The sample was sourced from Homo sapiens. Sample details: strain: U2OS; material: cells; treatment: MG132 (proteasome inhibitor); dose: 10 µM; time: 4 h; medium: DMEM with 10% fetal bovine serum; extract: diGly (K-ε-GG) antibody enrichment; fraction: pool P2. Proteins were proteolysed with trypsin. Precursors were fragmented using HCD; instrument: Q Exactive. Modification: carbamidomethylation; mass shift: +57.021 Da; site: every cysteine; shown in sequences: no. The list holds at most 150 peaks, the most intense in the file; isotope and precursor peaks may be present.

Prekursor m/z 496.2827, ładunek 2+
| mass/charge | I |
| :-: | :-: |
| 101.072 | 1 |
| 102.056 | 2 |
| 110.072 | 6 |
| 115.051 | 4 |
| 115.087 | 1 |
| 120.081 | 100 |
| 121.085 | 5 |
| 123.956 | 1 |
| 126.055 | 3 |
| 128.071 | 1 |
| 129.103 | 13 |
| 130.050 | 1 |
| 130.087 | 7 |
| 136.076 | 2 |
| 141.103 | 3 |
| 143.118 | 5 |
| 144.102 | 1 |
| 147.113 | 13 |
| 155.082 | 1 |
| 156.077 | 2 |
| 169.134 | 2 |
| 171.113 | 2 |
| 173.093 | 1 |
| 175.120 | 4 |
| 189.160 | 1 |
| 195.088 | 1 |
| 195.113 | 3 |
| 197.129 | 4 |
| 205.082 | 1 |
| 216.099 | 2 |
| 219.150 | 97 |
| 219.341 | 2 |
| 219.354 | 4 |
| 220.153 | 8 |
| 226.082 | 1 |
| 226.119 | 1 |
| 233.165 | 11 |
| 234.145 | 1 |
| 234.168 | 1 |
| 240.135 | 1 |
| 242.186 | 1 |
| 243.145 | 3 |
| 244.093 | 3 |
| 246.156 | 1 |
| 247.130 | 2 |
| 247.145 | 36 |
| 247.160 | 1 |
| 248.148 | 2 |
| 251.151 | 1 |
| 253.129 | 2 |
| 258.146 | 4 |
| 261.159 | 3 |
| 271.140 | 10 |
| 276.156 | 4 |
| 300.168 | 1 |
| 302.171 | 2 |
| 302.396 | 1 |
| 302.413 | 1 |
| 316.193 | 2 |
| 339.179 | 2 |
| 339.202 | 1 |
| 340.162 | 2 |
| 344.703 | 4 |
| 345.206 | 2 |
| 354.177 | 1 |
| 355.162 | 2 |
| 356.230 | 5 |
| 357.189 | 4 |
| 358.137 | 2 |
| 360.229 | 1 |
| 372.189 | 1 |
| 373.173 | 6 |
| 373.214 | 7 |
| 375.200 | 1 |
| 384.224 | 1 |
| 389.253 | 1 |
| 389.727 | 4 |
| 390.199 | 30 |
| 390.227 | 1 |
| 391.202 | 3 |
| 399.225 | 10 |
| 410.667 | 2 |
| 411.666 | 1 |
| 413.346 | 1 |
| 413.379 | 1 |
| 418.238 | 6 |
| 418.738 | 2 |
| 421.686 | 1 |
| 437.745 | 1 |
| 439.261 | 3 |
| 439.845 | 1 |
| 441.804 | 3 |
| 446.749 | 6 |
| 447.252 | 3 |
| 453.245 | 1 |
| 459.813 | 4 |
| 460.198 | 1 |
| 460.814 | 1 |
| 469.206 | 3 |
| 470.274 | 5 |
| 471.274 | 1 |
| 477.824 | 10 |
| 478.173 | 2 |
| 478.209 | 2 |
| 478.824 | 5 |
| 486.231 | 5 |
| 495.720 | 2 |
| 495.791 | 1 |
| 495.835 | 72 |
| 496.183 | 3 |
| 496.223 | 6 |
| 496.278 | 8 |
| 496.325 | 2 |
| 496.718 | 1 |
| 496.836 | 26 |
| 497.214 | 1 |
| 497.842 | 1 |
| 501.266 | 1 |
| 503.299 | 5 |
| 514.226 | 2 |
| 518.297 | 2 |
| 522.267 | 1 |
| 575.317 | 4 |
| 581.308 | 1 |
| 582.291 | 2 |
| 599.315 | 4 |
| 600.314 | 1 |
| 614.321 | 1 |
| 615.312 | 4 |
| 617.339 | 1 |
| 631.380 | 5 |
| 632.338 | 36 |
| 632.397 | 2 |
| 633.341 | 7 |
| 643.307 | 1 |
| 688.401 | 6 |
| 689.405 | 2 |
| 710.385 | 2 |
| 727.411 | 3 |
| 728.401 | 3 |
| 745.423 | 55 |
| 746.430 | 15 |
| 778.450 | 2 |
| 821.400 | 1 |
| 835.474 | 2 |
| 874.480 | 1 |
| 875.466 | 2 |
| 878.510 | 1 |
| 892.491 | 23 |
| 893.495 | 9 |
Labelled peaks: y(1) +K 147.113; y(2) +E 276.156; y(3) +N 390.199; y(4) +K(+114.04) 632.338; y(5) +L 745.423; y(5)²⁺ 373.214; y(6) +F 892.491; y(6)²⁺ 446.749; b(2) +VF 247.145; b(3) +L 360.229; y(1)-H2O 129.103; y(1)-NH3 130.087; y(2)-H2O 258.146; y(3)-H2O 372.189; y(3)-NH3 373.173; y(4)-NH3 615.312; y(5)-H2O 727.411; y(5)-NH3 728.401; y(6)-H2O 874.480; y(6)-NH3 875.466; y(6)-H2O²⁺ 437.745; a(2) 219.150; internal NE-CO 216.099; internal NE-H2O 226.082; internal FL-CO 233.165; internal NE 244.093; internal FL 261.159; internal LK(+114.04) 356.230; internal K(+114.04)N 357.189; internal LK(+114.04)N 470.274; internal K(+114.04)NE 486.231; internal FLK(+114.04) 503.299; internal LK(+114.04)NE 599.315; internal FLK(+114.04)N 617.339; imm. E 102.056; imm. F 120.081; imm. F M+1 121.085; a(2) M+1 220.153; internal FL-CO M+1 234.168; b(2) M+1 248.148; y(3) M+1 391.202; y(6)²⁺ M+1 447.252; internal LK(+114.04)N M+1 471.274; internal LK(+114.04)NE M+1 600.314; y(4) M+1 633.341; y(5) M+1 746.430; y(6) M+1 893.495
Proposed peptides:
#1 VFLK(+114.04)NEK (99%)
Mods: a diglycine remnant of ubiquitin on K4
Calculated mass: 990.5498 Da
Mass error: +1.0 ppm
Bond coverage: 6 of 6
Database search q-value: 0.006
Protein match: Inorganic pyrophosphatase (PPA1, Q15181)
Residues: 19-25
Species: Homo sapiens
Neutral mass: 990.551 Da
Residues whose order the peaks leave open: none